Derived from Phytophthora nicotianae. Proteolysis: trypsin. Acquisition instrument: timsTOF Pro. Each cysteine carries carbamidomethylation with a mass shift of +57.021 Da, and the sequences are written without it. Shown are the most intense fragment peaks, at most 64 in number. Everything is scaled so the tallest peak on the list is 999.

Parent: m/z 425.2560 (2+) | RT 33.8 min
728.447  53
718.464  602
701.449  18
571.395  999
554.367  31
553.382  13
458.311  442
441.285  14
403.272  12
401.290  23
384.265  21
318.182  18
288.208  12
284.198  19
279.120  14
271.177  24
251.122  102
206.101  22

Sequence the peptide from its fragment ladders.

The precursor has m/z 425.2560 and charge 2+, which gives a neutral mass of 848.497 Da.

y series, read from the C-terminus, beginning at water plus a proton (19.018):
y2 288.208: +269.190 = a gap, perhaps L/I + R
y3 401.290: +113.082 = L/I
y4 458.311: +57.021 = G
y5 571.395: +113.084 = L/I
y6 718.464: +147.069 = F
Intact peptide (MH+) less the final y ion: 131.04 = M

The steps fix MFLGL(269.190 Da), where a mass stands for residues that they leave open. Read L as L or I.

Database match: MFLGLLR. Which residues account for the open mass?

LR weighs 269.185, for the gap of 269.190.
Calculated mass 848.494 Da; observed 848.497 Da.

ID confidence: 99%
Peak assignments: y5+ at 571.395, y6+ at 718.464, y4+ at 458.311, a2+ at 251.122, y5-NH3+ at 554.367, y2-NH3+ at 271.177, y3+ at 401.290, y3-NH3+ at 384.265, int(LGL) at 284.198, y6-NH3+ at 701.449, int(FLG) at 318.182, y4-NH3+ at 441.285, b2+ at 279.120, y2+ at 288.208